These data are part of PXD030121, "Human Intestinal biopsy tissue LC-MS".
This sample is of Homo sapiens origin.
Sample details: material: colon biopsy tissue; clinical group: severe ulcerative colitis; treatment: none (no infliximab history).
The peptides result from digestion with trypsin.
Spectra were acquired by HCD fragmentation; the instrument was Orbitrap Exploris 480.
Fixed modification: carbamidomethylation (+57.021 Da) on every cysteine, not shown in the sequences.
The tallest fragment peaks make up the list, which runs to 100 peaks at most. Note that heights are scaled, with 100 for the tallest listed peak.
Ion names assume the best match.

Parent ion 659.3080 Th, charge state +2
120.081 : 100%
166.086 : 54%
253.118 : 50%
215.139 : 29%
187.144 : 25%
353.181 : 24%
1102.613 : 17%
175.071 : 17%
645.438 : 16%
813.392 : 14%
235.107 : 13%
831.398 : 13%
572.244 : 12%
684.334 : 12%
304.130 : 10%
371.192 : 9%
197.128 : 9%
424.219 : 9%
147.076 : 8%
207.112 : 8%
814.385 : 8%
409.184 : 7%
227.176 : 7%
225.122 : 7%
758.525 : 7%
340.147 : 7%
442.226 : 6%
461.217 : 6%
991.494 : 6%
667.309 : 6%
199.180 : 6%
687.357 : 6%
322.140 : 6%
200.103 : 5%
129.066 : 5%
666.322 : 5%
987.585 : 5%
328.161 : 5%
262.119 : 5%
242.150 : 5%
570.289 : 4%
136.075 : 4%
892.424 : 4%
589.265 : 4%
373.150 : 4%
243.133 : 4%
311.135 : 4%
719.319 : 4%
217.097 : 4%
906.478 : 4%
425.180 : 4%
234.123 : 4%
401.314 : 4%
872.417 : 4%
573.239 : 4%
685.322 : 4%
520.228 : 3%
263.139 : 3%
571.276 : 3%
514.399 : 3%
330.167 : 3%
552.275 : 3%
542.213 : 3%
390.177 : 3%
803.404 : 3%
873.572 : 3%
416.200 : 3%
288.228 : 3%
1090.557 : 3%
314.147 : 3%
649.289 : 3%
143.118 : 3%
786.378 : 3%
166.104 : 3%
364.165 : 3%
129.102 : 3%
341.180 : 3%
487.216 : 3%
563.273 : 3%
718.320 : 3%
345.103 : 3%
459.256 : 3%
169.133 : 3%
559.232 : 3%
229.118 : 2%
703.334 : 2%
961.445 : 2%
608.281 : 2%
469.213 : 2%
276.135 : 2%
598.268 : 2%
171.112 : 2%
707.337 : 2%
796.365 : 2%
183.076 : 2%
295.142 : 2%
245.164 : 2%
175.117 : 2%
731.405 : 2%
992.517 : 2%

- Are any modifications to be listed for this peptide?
  No reportable modification.

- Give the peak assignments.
  120.081,Imm-F
147.076,int. SS-CO
166.086,y1
175.071,int. SS
200.103,int. QA
215.139,a2
225.122,b2-H2O
234.123,int. NF-CO
235.107,y2-H2O
242.150,int. IQ
243.133,b2
253.118,y2
262.119,int. NF
295.142,int. FF
314.147,int. AQN
322.140,y3-H2O
328.161,int. QAQ
340.147,y3
353.181,b3-H2O
371.192,b3
390.177,int. QNF
409.184,int. NFF
424.219,b4-H2O
442.226,b4
469.213,y4-H2O
487.216,y4
552.275,b5-H2O
570.289,b5
666.322,b6-H2O
667.309,b6-NH3
684.334,b6
803.404,a7
813.392,b7-H2O
831.398,b7
961.445,b8-NH3

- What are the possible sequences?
  EIQAQNFFSSF (99%)

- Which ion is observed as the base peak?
  You are looking at Imm-F at m/z 120.081, which corresponds to the immonium ion of phenylalanine.

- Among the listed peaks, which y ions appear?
  y1, y2, y3 and y4.

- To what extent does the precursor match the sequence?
  Computed m/z 659.3091, giving -1.7 ppm error.